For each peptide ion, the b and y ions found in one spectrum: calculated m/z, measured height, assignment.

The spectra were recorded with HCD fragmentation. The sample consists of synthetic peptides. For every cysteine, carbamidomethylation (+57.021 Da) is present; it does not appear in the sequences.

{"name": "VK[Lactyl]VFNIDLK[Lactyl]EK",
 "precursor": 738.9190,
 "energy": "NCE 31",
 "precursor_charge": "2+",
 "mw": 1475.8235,
 "data": [[147.11, 27, "y1"], [276.16, 58, "y2"], [300.19, 1000, "b2"], [399.26, 255, "b3"], [476.27, 184, "y3"], [539.79, 10, "y8++"], [546.33, 19, "b4"], [589.36, 194, "y4"], [689.38, 22, "y10++"], [704.38, 246, "y5"], [773.46, 12, "b6"], [817.47, 70, "y6"], [888.48, 7, "b7"], [931.51, 211, "y7"], [1001.57, 3, "b8"], [1078.58, 482, "y8"], [1177.65, 529, "y9"], [1377.76, 10, "y10"]]}

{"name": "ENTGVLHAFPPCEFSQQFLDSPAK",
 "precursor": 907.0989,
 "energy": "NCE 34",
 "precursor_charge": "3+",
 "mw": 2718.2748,
 "data": [[147.11, 541, "y1"], [218.15, 307, "y2"], [244.09, 214, "b2"], [315.20, 737, "y3"], [402.23, 917, "y4"], [517.26, 290, "y5"], [517.27, 290, "y9++"], [630.35, 443, "y6"], [751.37, 251, "b7"], [777.41, 390, "y7"], [778.86, 958, "y13++"], [822.41, 645, "b8"], [827.38, 149, "y14++"], [875.91, 272, "y15++"], [905.47, 302, "y8"], [969.48, 1000, "b9"], [1033.53, 170, "y9"], [1120.56, 506, "y10"], [1267.63, 236, "y11"], [1396.67, 151, "y12"], [1452.66, 162, "b13"], [1556.70, 698, "y13"]]}

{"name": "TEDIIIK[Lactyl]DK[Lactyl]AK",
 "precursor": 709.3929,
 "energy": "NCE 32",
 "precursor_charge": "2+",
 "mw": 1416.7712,
 "data": [[147.11, 263, "y1"], [218.15, 128, "y2"], [231.10, 462, "b2"], [346.12, 909, "b3"], [418.27, 116, "y3"], [443.25, 132, "b7++"], [459.21, 452, "b4"], [480.29, 236, "y7++"], [533.29, 261, "y4"], [572.29, 56, "b5"], [636.34, 13, "b10++"], [685.38, 62, "b6"], [733.41, 1000, "y5"], [846.49, 732, "y6"], [959.58, 532, "y7"], [1000.52, 77, "b8"], [1072.66, 241, "y8"], [1187.69, 237, "y9"]]}